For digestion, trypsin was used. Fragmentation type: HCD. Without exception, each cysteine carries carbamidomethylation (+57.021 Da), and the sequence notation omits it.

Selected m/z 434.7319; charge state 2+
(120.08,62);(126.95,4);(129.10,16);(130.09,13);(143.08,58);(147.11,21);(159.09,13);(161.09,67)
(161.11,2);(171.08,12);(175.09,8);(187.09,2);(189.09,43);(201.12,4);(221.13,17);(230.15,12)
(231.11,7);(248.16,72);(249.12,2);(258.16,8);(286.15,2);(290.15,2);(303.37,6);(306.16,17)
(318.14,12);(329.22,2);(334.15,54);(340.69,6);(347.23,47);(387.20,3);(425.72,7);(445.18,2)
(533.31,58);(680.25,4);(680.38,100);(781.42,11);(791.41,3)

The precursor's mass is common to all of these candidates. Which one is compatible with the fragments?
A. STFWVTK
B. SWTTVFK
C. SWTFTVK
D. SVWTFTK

A, namely STFWVTK. Matches among the b and y ions: 8 for A, 2 for B, 3 for C and 3 for D.

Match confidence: 99%
Matched peaks: 680.38 = y5, 248.16 = y2, 161.09 = a2, 120.08 = imm(F), 533.31 = y4, 334.15 = FW internal, 347.23 = y3, 189.09 = b2, 147.11 = y1, 306.16 = FW-CO internal, 221.13 = TF-CO internal, 129.10 = y1-H2O, 159.09 = imm(W), 130.09 = y1-NH3, 318.14 = b3-H2O, 171.08 = b2-H2O, 230.15 = y2-H2O, 781.42 = y6, 258.16 = WV-CO internal, 231.11 = TF-H2O internal, 425.72 = p-H2O++, 340.69 = y5++, 201.12 = VT internal, 387.20 = WVT internal, 249.12 = TF internal, 286.15 = WV internal, 329.22 = y3-H2O